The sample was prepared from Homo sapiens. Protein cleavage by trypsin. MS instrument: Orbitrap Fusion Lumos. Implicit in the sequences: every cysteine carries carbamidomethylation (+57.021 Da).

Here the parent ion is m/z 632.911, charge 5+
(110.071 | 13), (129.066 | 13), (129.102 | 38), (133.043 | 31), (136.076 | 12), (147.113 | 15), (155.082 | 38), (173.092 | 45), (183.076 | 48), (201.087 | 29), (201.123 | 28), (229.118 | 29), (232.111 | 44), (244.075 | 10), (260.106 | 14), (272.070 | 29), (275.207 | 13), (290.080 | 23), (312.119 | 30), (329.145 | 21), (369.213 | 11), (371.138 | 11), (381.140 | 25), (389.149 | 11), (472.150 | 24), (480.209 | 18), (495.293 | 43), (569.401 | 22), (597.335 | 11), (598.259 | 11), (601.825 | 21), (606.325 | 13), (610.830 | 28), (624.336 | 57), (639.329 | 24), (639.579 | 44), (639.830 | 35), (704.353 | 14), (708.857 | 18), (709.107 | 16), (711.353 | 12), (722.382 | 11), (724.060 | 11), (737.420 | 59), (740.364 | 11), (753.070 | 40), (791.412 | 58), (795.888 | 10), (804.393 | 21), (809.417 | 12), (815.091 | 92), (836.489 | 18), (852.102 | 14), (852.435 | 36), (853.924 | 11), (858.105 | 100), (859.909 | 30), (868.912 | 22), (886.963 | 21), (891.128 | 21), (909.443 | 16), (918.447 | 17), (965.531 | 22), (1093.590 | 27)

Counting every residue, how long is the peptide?
Peptide length = 28 residues.

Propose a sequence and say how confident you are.
EAECVEADSGRLASELNHVQEVLEGYKK (prob. 99%)

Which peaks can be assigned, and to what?
110.071 → imm. H
129.102 → y1-H2O
133.043 → imm. C(cam)
136.076 → imm. Y
147.113 → y1
173.092 → a2
183.076 → b2-H2O
201.087 → b2
201.123 → int. VE-CO
229.118 → int. VE
232.111 → int. CV-CO
260.106 → int. CV
272.070 → int. EC-H2O
275.207 → y2
290.080 → int. EC
312.119 → b3-H2O
369.213 → y6(2+)
371.138 → int. ECV-H2O
389.149 → int. ECV
472.150 → b4-H2O
495.293 → y4
606.325 → y5-H2O
624.336 → y5
722.382 → y12(2+)
724.060 → y19(3+)
737.420 → y6
753.070 → y20(3+)
791.412 → y21(3+)
815.091 → y22(3+)
836.489 → y7
858.105 → y23(3+)
886.963 → y15(2+)
891.128 → y24(3+)
965.531 → y8
1093.590 → y9

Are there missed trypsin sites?
The peptide has 2, after R11 and K27.

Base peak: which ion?
The signal at m/z 858.105 corresponds to y23(3+), namely the last 23 residues (EADSGRLASELNHVQEVLEGYKK), charge 3+.